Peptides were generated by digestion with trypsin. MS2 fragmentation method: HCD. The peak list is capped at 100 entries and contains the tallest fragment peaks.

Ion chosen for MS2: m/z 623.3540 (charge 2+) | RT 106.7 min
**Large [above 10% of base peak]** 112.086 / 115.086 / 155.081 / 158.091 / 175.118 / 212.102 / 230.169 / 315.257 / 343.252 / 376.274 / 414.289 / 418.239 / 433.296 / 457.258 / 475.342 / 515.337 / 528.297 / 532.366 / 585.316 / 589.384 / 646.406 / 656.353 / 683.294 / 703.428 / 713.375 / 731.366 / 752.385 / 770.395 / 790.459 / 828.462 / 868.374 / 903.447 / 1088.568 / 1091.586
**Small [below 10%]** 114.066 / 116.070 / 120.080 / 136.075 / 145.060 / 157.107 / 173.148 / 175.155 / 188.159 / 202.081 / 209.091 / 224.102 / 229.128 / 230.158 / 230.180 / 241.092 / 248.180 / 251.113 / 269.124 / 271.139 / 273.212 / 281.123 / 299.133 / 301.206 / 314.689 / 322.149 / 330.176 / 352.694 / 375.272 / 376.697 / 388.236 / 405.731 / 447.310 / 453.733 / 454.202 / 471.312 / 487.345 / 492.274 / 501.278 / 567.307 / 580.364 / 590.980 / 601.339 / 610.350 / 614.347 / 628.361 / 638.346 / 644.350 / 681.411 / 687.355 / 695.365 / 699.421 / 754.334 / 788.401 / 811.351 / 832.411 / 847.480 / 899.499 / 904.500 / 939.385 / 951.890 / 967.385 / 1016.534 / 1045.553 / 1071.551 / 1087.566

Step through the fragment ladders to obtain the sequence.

The precursor at m/z 623.3540, charge 2+, has a neutral mass of 1244.693 Da.

Beginning at water plus a proton (19.018), read the y ions from the C-terminus:
y1 175.118: +156.100 = R
y(n) 418.239: +243.121 = a gap that may be R + S (this step gives no order)
y(n) 731.366: +313.127 = a gap, not read here
y(n) 832.411: +101.045 = T
y(n) 903.447: +71.036 = A
MH+ minus the last y ion: 342.25 = L/I with the terminal +229.16

b ladder, read from the N-terminal end, beginning with a proton (1.007):
b1 343.252: +342.245 = L/I with the terminal +229.16
b2 414.289: +71.037 = A
b3 515.337: +101.048 = T
b5 699.421: +184.084 = a gap that may be P + S (this step gives no order)
b6 828.462: +129.041 = E
b7 899.499: +71.037 = A
MH+ minus water minus the last b ion: 328.19 = a gap, not read here

The complement of y 175.118 lies 172.09 from b 899.499: a gap that may be A + T (this step gives no order)

Result: [+229.1629]-LAT(184.084 Da)EA(172.09 Da)R, incomplete where a mass is shown. I and L are not distinguished.

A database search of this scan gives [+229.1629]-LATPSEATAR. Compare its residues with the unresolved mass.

Gap 184.084 -> PS (184.085)
Gap 172.09 -> TA (172.085)
The whole peptide comes to 1244.693 Da, against 1244.693 measured.

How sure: very high
Ion assignments:
112.086 → immonium R-NH3
157.107 → y1-H2O+
158.091 → y1-NH3+
175.118 → y1+
229.128 → y2-NH3+
230.169 → cleaved tag
315.257 → a1+
330.176 → y3-NH3+
343.252 → b1+
414.289 → b2+
418.239 → y4+
487.345 → a3+
515.337 → b3+
614.347 → precursor-H2O++
681.411 → b5-H2O+
699.421 → b5+
731.366 → y7+
828.462 → b6+
832.411 → y8+
899.499 → b7+
903.447 → y9+